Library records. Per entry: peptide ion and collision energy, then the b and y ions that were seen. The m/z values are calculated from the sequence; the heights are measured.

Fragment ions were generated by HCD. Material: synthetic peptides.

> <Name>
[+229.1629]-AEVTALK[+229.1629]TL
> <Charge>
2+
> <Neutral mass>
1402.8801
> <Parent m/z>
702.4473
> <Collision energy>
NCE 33
m/e,rel. int.,assignment
301.207,35,b1
430.250,58,b2
529.318,36,b3
586.376,100,b7++
590.407,28,y3
630.366,22,b4
636.900,69,b8++
701.403,28,b5
774.529,18,y5
814.487,20,b6
875.576,33,y6
974.645,22,y7
1103.687,19,y8
$$$$

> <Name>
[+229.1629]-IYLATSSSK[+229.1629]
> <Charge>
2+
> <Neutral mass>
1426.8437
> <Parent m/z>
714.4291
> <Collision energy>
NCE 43
m/e,rel. int.,assignment
343.254,100,b1
376.276,27,y1
463.308,20,y2
506.318,74,b2
550.340,18,y3
619.402,36,b3
637.372,21,y4
690.439,23,b4
738.419,22,y5
791.486,9,b5
809.457,22,y6
878.518,3,b6
922.541,11,y7
965.551,1,b7
1052.583,1,b8
1085.604,13,y8
$$$$

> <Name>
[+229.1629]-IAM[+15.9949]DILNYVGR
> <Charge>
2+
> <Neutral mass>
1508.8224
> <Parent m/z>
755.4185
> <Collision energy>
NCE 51
m/e,rel. int.,assignment
175.119,100,y1
232.140,33,y2
331.209,22,y3
343.254,94,b1
414.291,57,b2
494.272,20,y4
561.327,4,b3
608.315,12,y5
676.354,29,b4
721.399,10,y6
789.438,53,b5
834.483,41,y7
949.510,12,y8
$$$$

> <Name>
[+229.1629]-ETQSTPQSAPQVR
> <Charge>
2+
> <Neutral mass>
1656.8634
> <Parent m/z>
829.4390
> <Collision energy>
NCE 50
m/e,rel. int.,assignment
175.119,85,y1
274.187,16,y2
359.213,100,b1
402.246,2,y3
460.260,53,b2
499.299,39,y4
570.336,19,y5
588.319,69,b3
675.351,54,b4
776.399,35,b5
785.426,4,y7
882.479,18,y8
983.527,2,y9
1001.510,3,b7
1088.542,2,b8
1198.617,1,y11
1299.665,1,y12
$$$$

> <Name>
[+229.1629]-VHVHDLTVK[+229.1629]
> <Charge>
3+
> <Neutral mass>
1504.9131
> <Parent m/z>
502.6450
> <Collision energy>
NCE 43
m/e,rel. int.,assignment
233.652,5,b2++
329.239,53,b1
351.716,6,b4++
376.276,41,y1
409.230,25,b5++
466.298,100,b2
471.285,1,y6++
475.344,21,y2
565.366,34,b3
576.392,21,y3
689.476,10,y4
804.503,7,y5
817.452,2,b5
$$$$